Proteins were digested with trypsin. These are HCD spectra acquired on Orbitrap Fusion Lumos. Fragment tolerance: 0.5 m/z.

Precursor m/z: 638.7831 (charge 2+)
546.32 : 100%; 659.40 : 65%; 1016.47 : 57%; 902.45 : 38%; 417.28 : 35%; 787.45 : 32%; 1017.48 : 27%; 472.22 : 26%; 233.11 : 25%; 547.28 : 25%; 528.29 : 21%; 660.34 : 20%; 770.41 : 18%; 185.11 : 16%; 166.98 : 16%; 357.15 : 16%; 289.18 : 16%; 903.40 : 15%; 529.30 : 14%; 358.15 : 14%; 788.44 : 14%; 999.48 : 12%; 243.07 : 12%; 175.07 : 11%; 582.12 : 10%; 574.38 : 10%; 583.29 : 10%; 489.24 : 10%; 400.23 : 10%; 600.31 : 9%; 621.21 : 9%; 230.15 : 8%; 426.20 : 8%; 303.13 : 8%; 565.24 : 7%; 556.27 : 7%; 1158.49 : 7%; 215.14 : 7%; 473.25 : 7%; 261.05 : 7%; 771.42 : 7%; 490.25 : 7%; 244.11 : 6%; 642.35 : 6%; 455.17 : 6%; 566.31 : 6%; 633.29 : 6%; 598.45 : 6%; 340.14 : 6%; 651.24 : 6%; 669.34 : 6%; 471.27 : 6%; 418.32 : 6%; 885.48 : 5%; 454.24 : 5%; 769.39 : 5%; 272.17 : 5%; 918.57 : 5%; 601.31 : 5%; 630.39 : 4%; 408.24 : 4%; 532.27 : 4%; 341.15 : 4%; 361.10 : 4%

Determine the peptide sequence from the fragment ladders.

The neutral mass of the precursor (m/z 638.7831, 2+) is 1275.552 Da.

y ladder (C-terminus first), start = water + proton (19.018):
y1 175.07: +156.05 = R
y2 289.18: +114.11 = N
y3 417.28: +128.10 = K/Q
y4 546.32: +129.04 = E
y5 659.40: +113.08 = L/I
y6 787.45: +128.05 = K/Q
y7 902.45: +115.00 = D
y8 1016.47: +114.02 = N
Last y ion to MH+: 260.09 = possibly E + M, or F + L/I, or L/I + M(+15.99), or P + Y (order not shown)

Together the steps give <gap 260.09>ND(K/Q)LE(K/Q)NR, with each open stretch written as its mass. I and L are not distinguished.

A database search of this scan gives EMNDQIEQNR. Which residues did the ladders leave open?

- EM: calculated 260.083, observed 260.09
Calculated mass 1275.551 Da; observed 1275.552 Da.

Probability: 99%
Labelled peaks: 175.07 y1; 233.11 a2; 243.07 b2-H2O; 261.05 b2; 272.17 y2-NH3; 289.18 y2; 357.15 b3-H2O; 400.23 y3-NH3; 417.28 y3; 418.32 y3 iso1; 472.22 b4-H2O; 528.29 y4-H2O; 546.32 y4; 547.28 y4 iso1; 574.38 y9 2+; 600.31 b5-H2O; 642.35 y5-NH3; 659.40 y5; 660.34 y5 iso1; 769.39 y6-H2O; 770.41 y6-NH3; 771.42 y6-NH3 iso1; 787.45 y6; 788.44 y6 iso1; 885.48 y7-NH3; 902.45 y7; 903.40 y7 iso1; 999.48 y8-NH3; 1016.47 y8; 1017.48 y8 iso1